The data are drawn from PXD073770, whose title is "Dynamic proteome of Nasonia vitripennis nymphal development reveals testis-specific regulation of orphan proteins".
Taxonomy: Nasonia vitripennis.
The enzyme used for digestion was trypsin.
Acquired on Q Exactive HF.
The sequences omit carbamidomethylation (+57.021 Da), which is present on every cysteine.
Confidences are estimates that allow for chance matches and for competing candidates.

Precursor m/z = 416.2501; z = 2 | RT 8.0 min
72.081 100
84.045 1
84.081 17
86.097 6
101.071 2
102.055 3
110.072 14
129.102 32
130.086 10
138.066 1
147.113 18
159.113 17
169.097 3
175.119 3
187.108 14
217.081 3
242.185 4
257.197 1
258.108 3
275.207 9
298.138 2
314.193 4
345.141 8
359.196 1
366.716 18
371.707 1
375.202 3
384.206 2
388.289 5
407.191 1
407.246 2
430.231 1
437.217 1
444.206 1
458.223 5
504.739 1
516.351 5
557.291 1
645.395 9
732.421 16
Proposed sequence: VSEQIKK
Est. probability: 0.65
Other candidates: VSEQLKK, probability 0.30
Peaks accounted for under the best match: imm(V) 72.081, imm(E-H2O) 84.045, imm(K-NH3) 84.081, imm(L/I) 86.097, imm(Q) 101.071, imm(E) 102.055, y1-H2O 129.102, y1-NH3 130.086, y1 147.113, a2 159.113, b2-H2O 169.097, b2 187.108, int SE 217.081, int IK 242.185, y2-H2O 257.197, int EQ 258.108, y2 275.207, b3-H2O 298.138, y5-H2O²⁺ 314.193, int SEQ 345.141, y6²⁺ 366.716, y3 388.289, prec-H2O²⁺ 407.246, b4 444.206, int SEQI 458.223, y4 516.351, b5 557.291, y5 645.395, y6 732.421